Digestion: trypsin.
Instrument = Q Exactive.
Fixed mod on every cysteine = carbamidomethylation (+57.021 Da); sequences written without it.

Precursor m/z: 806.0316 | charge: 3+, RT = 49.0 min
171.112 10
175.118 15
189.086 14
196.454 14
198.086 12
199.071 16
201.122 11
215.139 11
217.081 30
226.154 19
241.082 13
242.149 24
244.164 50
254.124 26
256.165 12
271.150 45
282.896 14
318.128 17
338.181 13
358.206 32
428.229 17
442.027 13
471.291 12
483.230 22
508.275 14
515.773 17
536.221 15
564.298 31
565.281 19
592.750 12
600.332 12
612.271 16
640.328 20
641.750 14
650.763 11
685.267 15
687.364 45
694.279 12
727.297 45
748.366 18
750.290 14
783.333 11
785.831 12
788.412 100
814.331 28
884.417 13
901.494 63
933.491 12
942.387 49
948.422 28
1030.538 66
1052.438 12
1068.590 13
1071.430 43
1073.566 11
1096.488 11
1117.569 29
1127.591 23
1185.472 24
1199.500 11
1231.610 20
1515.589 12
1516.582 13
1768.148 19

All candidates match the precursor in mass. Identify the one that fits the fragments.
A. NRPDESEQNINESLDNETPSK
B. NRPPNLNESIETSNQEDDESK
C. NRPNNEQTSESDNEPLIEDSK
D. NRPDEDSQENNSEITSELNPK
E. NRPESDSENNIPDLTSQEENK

Option: D; peptide: NRPDEDSQENNSEITSELNPK.

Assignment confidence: 99%
Fragment annotation: 244.164 y2; 358.206 y3; 471.291 y4; 600.332 y5; 687.364 y6; 788.412 y7; 901.494 y8; 1030.538 y9; 515.773 y9^2; 1117.569 y10; 1231.610 y11; 271.150 b2; 483.230 b4; 612.271 b5; 727.297 b6; 814.331 b7; 942.387 b8; 1071.430 b9; 536.221 b9^2; 1185.472 b10; 1515.589 b13; 226.154 y2-H2O; 254.124 b2-NH3; 641.750 b11-NH3^2; 685.267 b12-NH3^2; 189.086 internal-TS; 199.071 internal-SE-H2O; 215.139 internal-IT; 217.081 internal-SE; 318.128 internal-TSE; 1516.582 b13 13C